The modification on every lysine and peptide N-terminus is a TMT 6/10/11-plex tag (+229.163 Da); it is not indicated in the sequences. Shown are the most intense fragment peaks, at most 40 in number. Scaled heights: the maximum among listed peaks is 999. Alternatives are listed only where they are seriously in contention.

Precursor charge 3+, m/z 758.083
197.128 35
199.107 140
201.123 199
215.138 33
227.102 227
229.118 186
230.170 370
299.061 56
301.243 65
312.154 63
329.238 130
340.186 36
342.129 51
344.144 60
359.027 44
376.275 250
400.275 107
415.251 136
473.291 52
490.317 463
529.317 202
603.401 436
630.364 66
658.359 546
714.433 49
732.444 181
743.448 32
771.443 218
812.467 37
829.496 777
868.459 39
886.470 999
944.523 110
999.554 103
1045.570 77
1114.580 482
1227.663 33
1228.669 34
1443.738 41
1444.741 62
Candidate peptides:
#1 VAEELDIDLTDPELNK, probability 99%
PTMs: only the fixed ones
Chemical formula: C94[13C]8H168N20[15N]2O35
Calculated monoisotopic mass: 2271.2252 Da
Explained intensity: 98%
Backbone bonds with an ion: 15 of 15
Protein's organism: Drosophila melanogaster
Precursor neutral mass: 2271.227 Da
Fragment matches:
b6	886.470
y5	829.496
b4	658.359
b8	1114.580
y2	490.317
y3	603.401
whole tag	230.170
y1	376.275
internal-PE	227.102
b5	771.443
b3	529.317
internal-LD-28	201.123
internal-LD	229.118
y4	732.444
internal-PE-28	199.107
y5(2+)	415.251
b1	329.238
y6	944.523
b2	400.275
b7	999.554
y7	1045.570
a4	630.364
a1	301.243
b11+i	1444.741
internal-DID	344.144
y2-17	473.291
internal-DPE	342.129
y4-18	714.433
b11	1443.738
b6-18	868.459
y5-17	812.467
internal-PEL	340.186
internal-LT-18	197.128
b9+i	1228.669
internal-LT	215.138
b9	1227.663
a5	743.448

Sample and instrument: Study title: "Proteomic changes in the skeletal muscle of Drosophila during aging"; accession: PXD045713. Origin (species): Drosophila melanogaster. Thoraces (50 per sample) homogenised in 8 M urea, LysC/trypsin digestion, TMT 10-plex labelling, pooled, basic pH reverse-phase fractionation, acidic pH C18 nanoLC-MS/MS on Orbitrap Fusion, data-dependent HCD. Recorded for this sample: run type: fraction series; strain: w1118; material: thorax (skeletal muscle), male; mixed conditions: age 1 week and 8 weeks; fraction: 2. Proteolysis was carried out with trypsin. Mass spectrometer Orbitrap Fusion, fragmentation HCD.